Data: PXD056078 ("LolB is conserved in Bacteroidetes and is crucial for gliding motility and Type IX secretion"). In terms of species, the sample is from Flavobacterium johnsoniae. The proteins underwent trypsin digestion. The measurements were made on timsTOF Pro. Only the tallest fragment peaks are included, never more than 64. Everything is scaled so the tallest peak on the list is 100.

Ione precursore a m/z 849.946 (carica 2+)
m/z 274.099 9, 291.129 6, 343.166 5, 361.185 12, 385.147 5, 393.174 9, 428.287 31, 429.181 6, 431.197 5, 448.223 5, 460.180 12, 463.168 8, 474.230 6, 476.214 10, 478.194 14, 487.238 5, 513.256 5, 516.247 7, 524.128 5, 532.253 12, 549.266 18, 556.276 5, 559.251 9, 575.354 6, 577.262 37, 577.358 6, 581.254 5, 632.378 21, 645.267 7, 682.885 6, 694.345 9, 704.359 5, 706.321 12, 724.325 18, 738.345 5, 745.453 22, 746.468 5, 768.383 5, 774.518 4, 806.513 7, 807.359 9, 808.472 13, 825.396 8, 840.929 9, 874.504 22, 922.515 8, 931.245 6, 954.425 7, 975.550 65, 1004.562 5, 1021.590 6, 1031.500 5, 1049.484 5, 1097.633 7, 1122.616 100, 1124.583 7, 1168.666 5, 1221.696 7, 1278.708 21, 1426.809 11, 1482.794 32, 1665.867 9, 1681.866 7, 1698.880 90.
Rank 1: TDGFGVFTELGFPIAK (low); else TDGFGVFTEIGFPIAK (low)
Mass alone cannot separate the I and L versions.
Fragment matches under the best match: b(3) 274.099 | int GFGV 361.185 | y(4) 428.287 | b(5)-H2O 460.180 | b(5) 478.194 | a(6) 549.266 | b(6)-H2O 559.251 | y(5) 575.354 | b(6) 577.262 | y(6) 632.378 | b(7)-H2O 706.321 | b(7) 724.325 | y(7) 745.453 | b(8)-H2O 807.359 | p-H2O++ 840.929 | y(8) 874.504 | b(9) 954.425 | y(9) 975.550 | b(10)-H2O 1049.484 | y(10) 1122.616 | y(11) 1221.696 | y(12) 1278.708 | y(14) 1482.794 | p 1698.880